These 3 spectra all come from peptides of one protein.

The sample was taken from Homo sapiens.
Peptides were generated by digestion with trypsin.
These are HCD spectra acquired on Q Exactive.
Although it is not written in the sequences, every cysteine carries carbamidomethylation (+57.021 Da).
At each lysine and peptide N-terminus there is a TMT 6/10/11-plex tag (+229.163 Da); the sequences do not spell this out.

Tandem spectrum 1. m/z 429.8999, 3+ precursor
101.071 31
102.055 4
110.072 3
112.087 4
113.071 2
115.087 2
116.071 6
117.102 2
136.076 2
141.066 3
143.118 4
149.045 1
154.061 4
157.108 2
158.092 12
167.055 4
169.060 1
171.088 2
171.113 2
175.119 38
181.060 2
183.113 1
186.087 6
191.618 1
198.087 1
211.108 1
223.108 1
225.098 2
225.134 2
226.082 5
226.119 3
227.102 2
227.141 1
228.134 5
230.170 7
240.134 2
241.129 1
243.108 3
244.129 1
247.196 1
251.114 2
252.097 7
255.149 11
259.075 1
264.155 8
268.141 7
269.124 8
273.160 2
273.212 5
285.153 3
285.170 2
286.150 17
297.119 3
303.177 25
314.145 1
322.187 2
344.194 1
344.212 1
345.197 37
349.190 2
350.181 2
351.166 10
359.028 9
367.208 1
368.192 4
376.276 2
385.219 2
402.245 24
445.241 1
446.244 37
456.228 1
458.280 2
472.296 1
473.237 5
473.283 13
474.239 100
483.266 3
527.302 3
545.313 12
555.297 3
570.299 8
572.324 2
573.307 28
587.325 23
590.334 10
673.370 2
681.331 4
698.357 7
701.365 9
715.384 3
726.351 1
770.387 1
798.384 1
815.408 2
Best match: DEVQNAVQR, high
Labelled peaks: immonium Q (101.071) | immonium E (102.055) | immonium R-NH3 (112.087) | int(AV-CO) (143.118) | y1-H2O (157.108) | y1-NH3 (158.092) | int(AV) (171.113) | y1 (175.119) | int(NA) (186.087) | int(VQ) (228.134) | intact tag (230.170) | int(QN) (243.108) | int(NAV) (285.153) | y2-NH3 (286.150) | y2 (303.177) | int(QNA) (314.145) | b1 (345.197) | y3-NH3 (385.219) | y3 (402.245) | a2 (446.244) | b2-H2O (456.228) | y4 (473.283) | b2 (474.239) | a3 (545.313) | b3-H2O (555.297) | y5-NH3 (570.299) | b3 (573.307) | y5 (587.325) | a4 (673.370) | y6-NH3 (698.357) | b4 (701.365) | y6 (715.384) | b5-NH3 (798.384) | b5 (815.408)

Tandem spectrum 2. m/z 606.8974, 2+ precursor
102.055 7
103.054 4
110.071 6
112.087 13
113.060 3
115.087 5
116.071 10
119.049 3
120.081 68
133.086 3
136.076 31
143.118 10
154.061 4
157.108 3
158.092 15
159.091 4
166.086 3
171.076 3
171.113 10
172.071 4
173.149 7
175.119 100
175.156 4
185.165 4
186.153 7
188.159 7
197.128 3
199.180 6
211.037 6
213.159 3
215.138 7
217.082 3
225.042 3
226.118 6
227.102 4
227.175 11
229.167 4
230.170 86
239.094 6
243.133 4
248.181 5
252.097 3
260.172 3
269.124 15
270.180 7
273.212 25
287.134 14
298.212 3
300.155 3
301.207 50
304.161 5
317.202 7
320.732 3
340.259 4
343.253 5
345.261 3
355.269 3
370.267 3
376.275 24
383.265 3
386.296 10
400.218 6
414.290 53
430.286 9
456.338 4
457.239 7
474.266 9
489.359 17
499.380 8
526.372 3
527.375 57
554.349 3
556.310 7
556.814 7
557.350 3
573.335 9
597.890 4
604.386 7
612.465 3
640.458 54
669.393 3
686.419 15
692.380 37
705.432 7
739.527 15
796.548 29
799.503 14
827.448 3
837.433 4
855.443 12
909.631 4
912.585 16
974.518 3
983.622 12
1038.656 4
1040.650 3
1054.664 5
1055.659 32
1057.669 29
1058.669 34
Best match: ALILVGLER, high
Labelled peaks: immonium E (102.055) | immonium R-NH3 (112.087) | int(GL-CO) (143.118) | y1-H2O (157.108) | y1-NH3 (158.092) | int(GL) (171.113) | y1 (175.119) | int(LV-CO) (185.165) | int(LI-CO) (199.180) | int(LV) (213.159) | int(LE-CO) (215.138) | int(LI) (227.175) | intact tag (230.170) | int(LE) (243.133) | int(LVG) (270.180) | a1 (273.212) | y2-NH3 (287.134) | int(GLE) (300.155) | b1 (301.207) | y2 (304.161) | int(LIL) (340.259) | int(ILVG) (383.265) | a2 (386.296) | y3-NH3 (400.218) | b2 (414.290) | y4-NH3 (457.239) | y4 (474.266) | a3 (499.380) | b3 (527.375) | y5-NH3 (556.310) | y5 (573.335) | parent-H2O++ (597.890) | a4 (612.465) | b4 (640.458) | y6-NH3 (669.393) | y6 (686.419) | b5 (739.527) | b6 (796.548) | y7 (799.503) | b7 (909.631) | y8 (912.585)

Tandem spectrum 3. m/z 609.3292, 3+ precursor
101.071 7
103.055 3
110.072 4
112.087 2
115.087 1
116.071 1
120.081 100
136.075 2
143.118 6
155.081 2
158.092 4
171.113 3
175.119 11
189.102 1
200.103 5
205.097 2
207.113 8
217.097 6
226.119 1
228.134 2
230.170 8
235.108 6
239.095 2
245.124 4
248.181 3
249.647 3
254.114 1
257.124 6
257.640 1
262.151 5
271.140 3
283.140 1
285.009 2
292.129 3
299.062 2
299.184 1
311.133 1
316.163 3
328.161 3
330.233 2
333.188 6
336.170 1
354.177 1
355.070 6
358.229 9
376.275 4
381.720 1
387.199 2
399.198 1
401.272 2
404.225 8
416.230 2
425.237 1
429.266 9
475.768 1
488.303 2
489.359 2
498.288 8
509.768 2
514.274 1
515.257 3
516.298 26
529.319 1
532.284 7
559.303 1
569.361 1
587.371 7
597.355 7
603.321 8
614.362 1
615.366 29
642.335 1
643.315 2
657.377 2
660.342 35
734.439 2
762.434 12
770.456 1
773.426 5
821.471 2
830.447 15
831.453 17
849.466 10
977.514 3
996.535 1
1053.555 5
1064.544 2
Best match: QASVFSFGLGAQAASR, high
Labelled peaks: immonium Q (101.071) | immonium R-NH3 (112.087) | immonium F (120.081) | int(GL-CO) (143.118) | y1-NH3 (158.092) | int(GL) (171.113) | y1 (175.119) | int(AQ) (200.103) | int(FG) (205.097) | int(FS-CO) (207.113) | int(FS-H2O) (217.097) | int(GLG) (228.134) | intact tag (230.170) | int(FS) (235.108) | y2-NH3 (245.124) | int(GAQ) (257.124) | y5-H2O++ (257.640) | y2 (262.151) | int(AQA) (271.140) | int(SFG) (292.129) | y3-NH3 (316.163) | int(GAQA) (328.161) | a1 (330.233) | y3 (333.188) | b1 (358.229) | y4-NH3 (387.199) | a2 (401.272) | y4 (404.225) | b2 (429.266) | a3 (488.303) | b3-H2O (498.288) | y5-H2O (514.274) | y5-NH3 (515.257) | b3 (516.298) | y5 (532.284) | a4 (587.371) | b4-H2O (597.355) | y6 (603.321) | b4 (615.366) | y7-H2O (642.335) | y7-NH3 (643.315) | y7 (660.342) | a5 (734.439) | b5 (762.434) | y8 (773.426) | a6 (821.471) | y9 (830.447) | b6-H2O (831.453) | b6 (849.466) | y10 (977.514) | b7 (996.535) | b8 (1053.555) | y11 (1064.544)

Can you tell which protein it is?
Collagen alpha-3(VI) chain (COL6A3, P12111).